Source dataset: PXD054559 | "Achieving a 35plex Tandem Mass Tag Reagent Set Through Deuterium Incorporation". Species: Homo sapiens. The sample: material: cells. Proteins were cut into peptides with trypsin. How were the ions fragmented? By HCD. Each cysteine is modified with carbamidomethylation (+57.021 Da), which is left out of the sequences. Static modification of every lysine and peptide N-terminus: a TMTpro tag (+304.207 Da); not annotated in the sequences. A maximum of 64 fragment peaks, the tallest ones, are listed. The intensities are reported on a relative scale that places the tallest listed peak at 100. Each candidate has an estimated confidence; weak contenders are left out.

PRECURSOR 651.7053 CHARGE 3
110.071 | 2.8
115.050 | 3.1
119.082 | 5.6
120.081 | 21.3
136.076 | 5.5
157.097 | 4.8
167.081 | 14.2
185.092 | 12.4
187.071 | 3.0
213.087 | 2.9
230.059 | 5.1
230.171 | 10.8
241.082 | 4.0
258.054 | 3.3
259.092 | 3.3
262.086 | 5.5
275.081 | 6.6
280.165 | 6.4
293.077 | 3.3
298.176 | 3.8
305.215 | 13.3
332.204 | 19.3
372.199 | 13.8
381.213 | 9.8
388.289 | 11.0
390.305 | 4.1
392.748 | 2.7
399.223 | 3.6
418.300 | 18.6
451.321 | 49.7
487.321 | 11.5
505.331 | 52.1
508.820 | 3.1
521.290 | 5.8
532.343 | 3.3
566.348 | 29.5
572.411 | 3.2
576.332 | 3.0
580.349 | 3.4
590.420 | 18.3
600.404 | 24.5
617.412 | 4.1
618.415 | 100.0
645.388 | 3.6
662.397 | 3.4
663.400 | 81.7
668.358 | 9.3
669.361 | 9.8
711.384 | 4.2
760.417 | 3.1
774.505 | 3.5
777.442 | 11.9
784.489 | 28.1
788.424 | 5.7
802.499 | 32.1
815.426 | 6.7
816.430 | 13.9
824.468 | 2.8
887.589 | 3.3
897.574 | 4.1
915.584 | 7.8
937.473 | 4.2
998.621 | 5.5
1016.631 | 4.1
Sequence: LSIPSLTCNPDK [0.99]
Molecular formula: C73[13C]14H147N17[15N]4O26S; Monoisotopic mass: 1952.0898 Da; Matched intensity: 76%; Bond coverage: 10 of 11; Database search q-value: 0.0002; Protein match: Angiomotin (AMOT, Q4VCS5); Residues: 1040-1051; Observed mass: 1952.094 Da; Order not fixed by the main ion series: P4-S5
Fragment annotation: y1 451.321; y2 566.348; y3 663.400; y3²⁺ 332.204; y4 777.442; y5 937.473; b1 418.300; b2 505.331; b3 618.415; b5 802.499; b6 915.584; b7 1016.631; y3-H2O 645.388; y4-NH3 760.417; b2-H2O 487.321; b3-H2O 600.404; b5-H2O 784.489; b6-H2O 897.574; b7-H2O 998.621; a1 390.305; a3 590.420; a5 774.505; a6 887.589; internal-PS-CO 157.097; internal-PS-H2O 167.081; internal-PS 185.092; internal-PD 213.087; internal-TC 262.086; internal-CN 275.081; internal-SIP-H2O 280.165; internal-SIP 298.176; internal-PSLT 399.223; intact tag 305.215